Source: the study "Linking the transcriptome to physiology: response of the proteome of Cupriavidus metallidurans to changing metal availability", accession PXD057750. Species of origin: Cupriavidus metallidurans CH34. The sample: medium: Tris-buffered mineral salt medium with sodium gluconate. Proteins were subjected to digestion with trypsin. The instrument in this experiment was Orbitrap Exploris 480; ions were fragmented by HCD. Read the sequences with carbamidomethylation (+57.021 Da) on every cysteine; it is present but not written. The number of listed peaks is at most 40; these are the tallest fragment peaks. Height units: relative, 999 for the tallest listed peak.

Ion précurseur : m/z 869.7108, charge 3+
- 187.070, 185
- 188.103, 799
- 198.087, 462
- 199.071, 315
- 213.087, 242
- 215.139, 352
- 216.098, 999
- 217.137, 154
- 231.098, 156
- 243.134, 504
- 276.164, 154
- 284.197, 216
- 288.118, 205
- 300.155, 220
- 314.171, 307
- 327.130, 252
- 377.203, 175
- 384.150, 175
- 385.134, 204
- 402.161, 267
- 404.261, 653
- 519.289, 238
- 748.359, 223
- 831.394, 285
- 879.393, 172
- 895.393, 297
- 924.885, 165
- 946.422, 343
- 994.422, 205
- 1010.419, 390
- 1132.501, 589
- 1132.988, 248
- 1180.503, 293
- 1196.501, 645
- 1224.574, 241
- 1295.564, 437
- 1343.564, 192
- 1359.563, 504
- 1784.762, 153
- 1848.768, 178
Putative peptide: NTEGLLMTDSWYWDM[Oxidation]NDDTRK
Match probability: 0.98
Mods: oxidation on M15 | Error: +2.0 ppm | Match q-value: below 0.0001 | From protein: ABC-type transporter, periplasmic component (Rmet_3518, Q1LHI6) | Organism: Cupriavidus metallidurans | Residues whose order the peaks leave open: N1-T2, E3-G4, L5-M7, T8-W11, N16-D17, T19-K21
Matched peaks: y3 (404.261), y4 (519.289), y6 (748.359), y7 (895.393), y8 (1010.419), y9 (1196.501), y10 (1359.563), y14++ (924.885), b2 (216.098), b4 (402.161), y7-CH4SO (831.394), y8-CH4SO (946.422), y9-CH4SO (1132.501), y10-CH4SO (1295.564), y14-CH4SO (1784.762), b2-H2O (198.087), b2-NH3 (199.071), b3-H2O (327.130), b4-H2O (384.150), b4-NH3 (385.134), a2 (188.103), internal-EG (187.070), internal-TE-H2O (213.087), internal-TE (231.098), internal-GLL (284.197), internal-TEG (288.118), internal-EGL (300.155)